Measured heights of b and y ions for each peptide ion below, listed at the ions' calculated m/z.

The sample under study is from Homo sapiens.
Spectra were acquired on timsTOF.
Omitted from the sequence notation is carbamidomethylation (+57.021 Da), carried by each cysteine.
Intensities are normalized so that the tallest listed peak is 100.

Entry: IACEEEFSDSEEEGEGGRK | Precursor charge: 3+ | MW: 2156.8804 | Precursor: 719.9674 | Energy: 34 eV
m/z,интенсивность,отнесение
345.159,63.92,b3
417.257,20.72,y4
474.202,34.91,b4
539.244,42.60,y10^2
546.299,34.91,y5
603.244,29.59,b5
603.321,34.91,y6
640.273,40.82,y12^2
713.808,55.03,y13^2
732.363,38.45,y7
778.329,46.75,y14^2
842.850,46.75,y15^2
861.406,32.54,y8
879.355,14.79,b7
907.372,47.92,y16^2
987.387,100.00,y17^2
1022.905,33.72,y18^2
1077.481,36.69,y10
1279.540,5.33,y12
1426.608,33.13,y13
END

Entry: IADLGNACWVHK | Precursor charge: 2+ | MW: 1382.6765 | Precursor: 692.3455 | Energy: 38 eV
m/z,интенсивность,отнесение
284.172,53.03,y2
300.155,39.36,b3
383.240,46.46,y3
470.261,16.94,b5
569.319,22.40,y4
655.341,28.96,b7
729.350,28.42,y5
800.387,100.00,y6
914.430,50.29,y7
971.452,91.80,y8
1001.451,9.84,b9
1084.536,45.36,y9
1199.563,18.58,y10
1237.578,24.05,b11
END

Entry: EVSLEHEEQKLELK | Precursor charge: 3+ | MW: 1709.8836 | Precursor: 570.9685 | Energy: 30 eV
m/z,интенсивность,отнесение
316.150,18.58,b3
502.324,42.07,y4
577.314,44.80,y9^2
630.419,32.25,y5
641.836,35.52,y10^2
698.378,65.58,y11^2
741.894,100.00,y12^2
758.477,44.26,y6
791.428,35.52,y13^2
887.520,32.79,y7
END

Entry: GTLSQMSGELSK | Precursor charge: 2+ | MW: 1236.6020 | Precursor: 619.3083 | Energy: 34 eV
m/z,интенсивность,отнесение
359.193,40.82,b4
533.293,6.12,y5
620.325,33.33,y6
705.324,73.49,b7
751.365,100.00,y7
879.424,49.66,y8
966.456,85.69,y9
1079.540,18.37,y10
END

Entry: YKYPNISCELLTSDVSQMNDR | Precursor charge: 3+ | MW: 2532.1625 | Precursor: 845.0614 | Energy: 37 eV
m/z,интенсивность,отнесение
292.166,74.80,b2
404.189,30.37,y3
535.229,31.86,y4
578.261,45.92,b9^2
633.293,100.00,y11^2
634.803,90.38,b10^2
666.325,74.07,b5
691.345,56.30,b11^2
741.869,28.15,b12^2
750.320,87.40,y6
779.409,25.20,b6
785.385,34.08,b13^2
842.898,49.63,b14^2
849.388,37.04,y7
866.441,33.33,b7
892.432,59.28,b15^2
964.415,28.88,y8
1039.978,60.01,y18^2
1051.447,30.37,y9
1122.519,74.07,b19^2
1152.495,68.90,y10
1155.514,35.55,b9
1268.598,48.14,b10
1381.682,18.52,b11
END

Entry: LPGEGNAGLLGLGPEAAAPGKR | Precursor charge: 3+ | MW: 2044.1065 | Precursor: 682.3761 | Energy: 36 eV
m/z,интенсивность,отнесение
268.166,53.66,b3
335.703,49.71,y7^2
360.235,27.69,y3
448.751,74.56,y9^2
454.230,31.64,b5
457.288,51.95,y4
477.262,51.95,y10^2
528.325,52.54,y5
599.362,89.26,y6
618.857,39.55,y13^2
639.310,35.03,b7
670.399,100.00,y7
696.331,23.73,b8
799.442,46.34,y8
809.415,52.54,b9
896.495,53.12,y9
917.992,84.18,y20^2
922.499,50.83,b10
953.516,32.76,y10
966.518,60.45,y21^2
979.521,14.12,b11
1066.600,36.72,y11
1092.605,43.51,b12
1123.622,19.21,y12
1149.626,20.90,b13
END

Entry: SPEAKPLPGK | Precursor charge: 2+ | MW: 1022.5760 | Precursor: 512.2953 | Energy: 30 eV
m/z,интенсивность,отнесение
185.092,24.37,b2
301.187,100.00,y3
314.135,73.10,b3
385.172,54.30,b4
511.324,57.37,y5
513.267,15.23,b5
610.320,60.40,b6
639.419,70.56,y6
710.456,73.10,y7
723.404,12.18,b7
839.499,76.12,y8
877.478,32.50,b9
936.551,30.96,y9
END